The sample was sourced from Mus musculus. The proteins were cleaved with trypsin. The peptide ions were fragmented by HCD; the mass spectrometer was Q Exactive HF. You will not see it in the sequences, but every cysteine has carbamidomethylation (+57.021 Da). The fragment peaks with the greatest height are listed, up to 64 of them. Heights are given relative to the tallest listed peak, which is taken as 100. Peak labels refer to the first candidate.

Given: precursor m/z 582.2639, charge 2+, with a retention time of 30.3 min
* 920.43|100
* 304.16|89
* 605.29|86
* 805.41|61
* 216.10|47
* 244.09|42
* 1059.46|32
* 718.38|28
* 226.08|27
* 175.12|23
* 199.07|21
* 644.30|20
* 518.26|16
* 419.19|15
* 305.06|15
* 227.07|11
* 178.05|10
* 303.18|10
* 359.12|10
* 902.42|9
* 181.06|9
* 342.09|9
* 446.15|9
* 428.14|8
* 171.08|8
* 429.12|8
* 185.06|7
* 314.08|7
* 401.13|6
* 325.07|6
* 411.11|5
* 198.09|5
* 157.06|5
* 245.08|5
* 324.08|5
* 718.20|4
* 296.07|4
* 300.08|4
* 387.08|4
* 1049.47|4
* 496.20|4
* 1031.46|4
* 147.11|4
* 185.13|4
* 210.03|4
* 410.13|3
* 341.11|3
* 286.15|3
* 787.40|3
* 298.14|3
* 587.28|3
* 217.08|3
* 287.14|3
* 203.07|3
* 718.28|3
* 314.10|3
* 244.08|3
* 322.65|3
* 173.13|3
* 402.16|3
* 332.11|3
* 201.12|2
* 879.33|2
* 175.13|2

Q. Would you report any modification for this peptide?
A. No, nothing to report.

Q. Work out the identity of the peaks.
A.
| m/z | ion |
|---|---|
| 175.12 | y1+ |
| 304.16 | y2+ |
| 419.19 | y3+ |
| 518.26 | y4+ |
| 605.29 | y5+ |
| 718.38 | y6+ |
| 805.41 | y7+ |
| 920.43 | y8+ |
| 1049.47 | y9+ |
| 244.09 | b2+ |
| 359.12 | b3+ |
| 446.15 | b4+ |
| 286.15 | y2-H2O+ |
| 287.14 | y2-NH3+ |
| 402.16 | y3-NH3+ |
| 587.28 | y5-H2O+ |
| 787.40 | y7-H2O+ |
| 902.42 | y8-H2O+ |
| 1031.46 | y9-H2O+ |
| 226.08 | b2-H2O+ |
| 227.07 | b2-NH3+ |
| 341.11 | b3-H2O+ |
| 342.09 | b3-NH3+ |
| 428.14 | b4-H2O+ |
| 429.12 | b4-NH3+ |
| 216.10 | a2+ |
| 173.13 | internal SL-CO |
| 185.06 | internal DS-H2O |
| 201.12 | internal SL |
| 203.07 | internal DS |
| 217.08 | internal ED-CO |
| 245.08 | internal ED |
| 314.10 | internal EDS-H2O |
| 332.11 | internal EDS |

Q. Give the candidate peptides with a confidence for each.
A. NEDSLSVDER
Match probability: 0.99

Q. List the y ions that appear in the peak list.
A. y1, y2, y3, y4, y5, y6, y7, y8 and y9.

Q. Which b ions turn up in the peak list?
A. b2, b3 and b4.

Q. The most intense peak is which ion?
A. The signal at m/z 920.43 corresponds to y8+, namely the last 8 residues (DSLSVDER), charge 1+.